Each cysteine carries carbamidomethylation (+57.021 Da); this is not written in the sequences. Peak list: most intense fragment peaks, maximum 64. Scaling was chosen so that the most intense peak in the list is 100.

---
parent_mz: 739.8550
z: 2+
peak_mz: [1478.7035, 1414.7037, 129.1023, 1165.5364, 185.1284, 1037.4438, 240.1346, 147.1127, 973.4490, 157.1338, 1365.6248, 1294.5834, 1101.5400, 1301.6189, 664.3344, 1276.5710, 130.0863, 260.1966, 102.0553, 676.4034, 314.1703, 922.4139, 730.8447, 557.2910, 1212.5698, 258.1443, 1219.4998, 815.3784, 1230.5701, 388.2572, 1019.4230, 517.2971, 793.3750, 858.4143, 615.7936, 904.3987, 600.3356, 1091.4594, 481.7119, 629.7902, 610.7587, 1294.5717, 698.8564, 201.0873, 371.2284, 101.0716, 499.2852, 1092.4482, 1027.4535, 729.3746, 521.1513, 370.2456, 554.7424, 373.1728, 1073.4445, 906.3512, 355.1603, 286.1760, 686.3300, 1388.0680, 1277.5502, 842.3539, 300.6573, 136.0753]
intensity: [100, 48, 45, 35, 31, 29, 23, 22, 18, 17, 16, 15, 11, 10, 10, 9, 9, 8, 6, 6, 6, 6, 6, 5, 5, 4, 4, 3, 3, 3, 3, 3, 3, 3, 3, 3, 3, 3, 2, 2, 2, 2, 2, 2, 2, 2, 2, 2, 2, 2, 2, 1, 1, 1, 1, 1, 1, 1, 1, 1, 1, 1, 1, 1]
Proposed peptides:
1. LAEKDEEM[Oxidation]EQIK [99%]
Molecular formula: C61H103N15O25S
Calculated mass: 1477.6970 Da
Source protein: Myosin, heavy polypeptide 2, fast muscle specific isoform X1 (myhz2, Q6IQX1)
Residues: 1578-1589
Taxon: Danio rerio
Order not fixed by the main ion series: none
Fragment assignments: 101.07 is Imm-Q, 102.06 is Imm-E, 129.10 is y1-H2O, 130.09 is y1-NH3, 147.11 is y1, 157.13 is a2, 185.13 is b2, 201.09 is int(AE), 240.13 is int(EK-H2O), 258.14 is int(EK), 260.20 is y2, 286.18 is a3, 314.17 is b3, 355.16 is int(EKD-H2O), 370.25 is y3-H2O, 371.23 is y3-NH3, 373.17 is int(EKD), 388.26 is y3, 481.71 is b8^2+, 499.29 is y4-H2O, 517.30 is y4, 521.15 is int(DEEM[Oxidation]), 557.29 is b5, 600.34 is y5-CH4SO, 664.33 is y5, 686.33 is b6, 729.37 is y6-CH4SO, 730.84 is p-H2O^2+, 793.38 is y6, 815.38 is b7, 858.41 is y7-CH4SO, 904.40 is y7-H2O, 922.41 is y7, 973.45 is y8-CH4SO, 1019.42 is y8-H2O, 1027.45 is b9-CH4SO, 1037.44 is y8, 1073.44 is b9-H2O, 1091.46 is b9, 1101.54 is y9-CH4SO, 1165.54 is y9, 1219.50 is b10, 1276.57 is y10-H2O, 1277.55 is y10-NH3, 1294.58 is y10, 1301.62 is y11-CH4SO, 1365.62 is y11, 1478.70 is p

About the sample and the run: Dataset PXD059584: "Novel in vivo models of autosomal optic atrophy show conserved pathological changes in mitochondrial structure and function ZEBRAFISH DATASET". The sample was sourced from Danio rerio. The sample: material: larval heads. The digest was prepared with trypsin. For these measurements the instrument was Q Exactive. Where isotope peaks gave a fragment's charge, it was converted to its singly charged m/z.